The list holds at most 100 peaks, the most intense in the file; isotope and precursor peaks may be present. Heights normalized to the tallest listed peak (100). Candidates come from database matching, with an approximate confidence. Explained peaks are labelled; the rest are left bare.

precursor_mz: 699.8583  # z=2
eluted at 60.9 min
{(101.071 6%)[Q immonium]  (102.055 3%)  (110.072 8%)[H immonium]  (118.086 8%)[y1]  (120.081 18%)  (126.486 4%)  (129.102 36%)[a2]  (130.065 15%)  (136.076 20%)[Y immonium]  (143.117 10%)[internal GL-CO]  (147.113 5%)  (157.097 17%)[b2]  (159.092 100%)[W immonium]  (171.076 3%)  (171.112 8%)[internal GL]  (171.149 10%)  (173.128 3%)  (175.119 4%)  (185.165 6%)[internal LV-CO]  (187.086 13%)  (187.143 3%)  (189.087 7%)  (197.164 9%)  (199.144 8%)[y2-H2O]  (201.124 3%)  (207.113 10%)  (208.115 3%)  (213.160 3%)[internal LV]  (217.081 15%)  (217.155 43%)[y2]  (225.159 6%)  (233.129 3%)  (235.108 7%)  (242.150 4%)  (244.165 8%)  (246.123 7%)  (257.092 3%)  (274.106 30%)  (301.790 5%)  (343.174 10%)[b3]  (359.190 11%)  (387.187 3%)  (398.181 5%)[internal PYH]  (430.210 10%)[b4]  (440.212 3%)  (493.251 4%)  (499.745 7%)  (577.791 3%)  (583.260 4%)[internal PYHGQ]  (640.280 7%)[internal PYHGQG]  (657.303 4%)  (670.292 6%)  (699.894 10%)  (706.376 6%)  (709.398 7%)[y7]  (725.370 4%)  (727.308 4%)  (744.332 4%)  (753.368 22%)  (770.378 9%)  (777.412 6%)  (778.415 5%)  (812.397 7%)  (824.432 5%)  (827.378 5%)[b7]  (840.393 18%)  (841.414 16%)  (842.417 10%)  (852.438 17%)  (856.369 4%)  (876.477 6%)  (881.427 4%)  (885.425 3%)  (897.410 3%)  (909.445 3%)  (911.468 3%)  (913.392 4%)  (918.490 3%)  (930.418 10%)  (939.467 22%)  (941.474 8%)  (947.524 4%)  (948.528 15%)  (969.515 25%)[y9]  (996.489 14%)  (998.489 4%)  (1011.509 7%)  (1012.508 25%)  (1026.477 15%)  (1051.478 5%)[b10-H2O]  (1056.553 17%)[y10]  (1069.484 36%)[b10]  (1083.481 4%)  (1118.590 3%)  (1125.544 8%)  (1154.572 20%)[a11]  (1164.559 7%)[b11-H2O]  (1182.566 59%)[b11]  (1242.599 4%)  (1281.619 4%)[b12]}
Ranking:
* GVWSPYHGQGLVV [highly likely]
Modified residues: none | Molecular formula: C66H95N17O17 | Precursor error: -5.1 ppm | Explained intensity: 47% | Bond coverage: 8 of 12 | Protein's organism: Sordaria macrospora | Precursor neutral mass: 1397.702 Da | Residues whose order the peaks leave open: G1-V2, P5-Y6, G8-G10

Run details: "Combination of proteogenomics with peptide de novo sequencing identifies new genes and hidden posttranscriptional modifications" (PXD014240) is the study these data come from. Species: Sordaria macrospora. The protease used was trypsin.